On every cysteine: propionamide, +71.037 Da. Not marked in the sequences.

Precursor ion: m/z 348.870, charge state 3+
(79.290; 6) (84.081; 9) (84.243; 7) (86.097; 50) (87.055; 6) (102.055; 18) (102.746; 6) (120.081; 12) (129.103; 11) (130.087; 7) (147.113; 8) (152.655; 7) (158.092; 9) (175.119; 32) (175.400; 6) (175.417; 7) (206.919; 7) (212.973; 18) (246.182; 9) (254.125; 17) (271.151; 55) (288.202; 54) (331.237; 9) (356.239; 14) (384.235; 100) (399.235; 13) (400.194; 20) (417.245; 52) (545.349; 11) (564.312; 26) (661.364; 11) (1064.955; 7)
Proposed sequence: NRIPFELR (0.99)
Molecular formula: C47H77N15O12 | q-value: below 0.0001 | Protein match: Glutathione S-transferase theta-1 (GSTT1, Q2NL00) | Protein positions: 24-31 | Species: Bos taurus | Order not fixed by the main ion series: N1-R2
Annotation:
mz,ion
384.235,b3
271.151,b2
288.202,y2
417.245,y3
86.097,immonium L/I
175.119,y1
564.312,y4
102.055,immonium E
254.125,b2-NH3
356.239,a3
399.235,y3-H2O
120.081,immonium F
661.364,y5
158.092,y1-NH3
87.055,a1

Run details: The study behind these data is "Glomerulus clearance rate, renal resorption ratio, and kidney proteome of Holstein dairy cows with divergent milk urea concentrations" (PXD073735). Sample species: Bos taurus. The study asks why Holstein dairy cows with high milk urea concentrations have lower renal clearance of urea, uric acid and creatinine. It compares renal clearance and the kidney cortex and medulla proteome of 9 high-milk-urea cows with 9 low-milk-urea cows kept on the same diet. Recorded for this sample: strain: German Holstein; material: kidney cortex and medulla; medium: total mixed ration, 15% crude protein. The proteins were cleaved with trypsin. Measurements were performed with Q Exactive HF as the instrument.